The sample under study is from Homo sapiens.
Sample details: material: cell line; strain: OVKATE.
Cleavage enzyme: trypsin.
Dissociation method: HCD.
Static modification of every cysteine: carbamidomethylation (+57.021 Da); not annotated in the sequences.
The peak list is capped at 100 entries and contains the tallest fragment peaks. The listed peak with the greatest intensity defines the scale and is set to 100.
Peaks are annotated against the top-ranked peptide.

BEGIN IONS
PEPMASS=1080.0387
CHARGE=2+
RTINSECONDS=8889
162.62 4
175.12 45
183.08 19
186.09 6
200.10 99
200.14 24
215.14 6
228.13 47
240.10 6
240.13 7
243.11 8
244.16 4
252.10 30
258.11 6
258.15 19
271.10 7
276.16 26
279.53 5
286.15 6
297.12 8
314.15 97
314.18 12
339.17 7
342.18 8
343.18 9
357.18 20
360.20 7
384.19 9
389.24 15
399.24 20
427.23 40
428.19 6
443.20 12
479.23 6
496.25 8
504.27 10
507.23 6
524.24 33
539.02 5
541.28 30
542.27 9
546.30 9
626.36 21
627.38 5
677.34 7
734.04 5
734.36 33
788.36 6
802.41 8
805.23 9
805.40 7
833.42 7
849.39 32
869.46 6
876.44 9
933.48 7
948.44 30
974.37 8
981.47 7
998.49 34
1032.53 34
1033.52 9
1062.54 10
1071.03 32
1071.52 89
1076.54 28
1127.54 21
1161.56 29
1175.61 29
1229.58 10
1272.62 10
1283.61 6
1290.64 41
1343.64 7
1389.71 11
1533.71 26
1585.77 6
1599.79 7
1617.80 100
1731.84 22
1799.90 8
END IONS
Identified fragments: b2-NH3 (183.08) | b2 (200.10) | internal NL-CO (200.14) | internal NL (228.13) | internal QN (243.11) | y2-H2O (258.15) | y2 (276.16) | a3 (286.15) | b3-NH3 (297.12) | b3 (314.15) | internal NLN (342.18) | y3 (389.24) | a4 (399.24) | b4 (427.23) | internal PMVD (443.20) | y4 (504.27) | b5-NH3 (524.24) | b5 (541.28) | y6 (734.36) | y7 (849.39) | y8 (948.44) | p-NH3^2 (1071.03) | y9 (1076.54) | y10 (1175.61) | y11-H2O (1272.62) | y11 (1290.64) | y12 (1389.71) | y14-H2O (1599.79) | y14 (1617.80) | y15 (1731.84)
Candidate: AQNLNPMVDVKVDTEDIEK via the M+1 peak 90%
Molecular formula: C91H152N24O34S | Calculated monoisotopic mass: 2157.0623 Da | Source protein: SUMO-activating enzyme subunit 1 (SAE1, Q9UBE0) | Organism: Homo sapiens | Observed mass: 2158.063 Da (M+1 peak)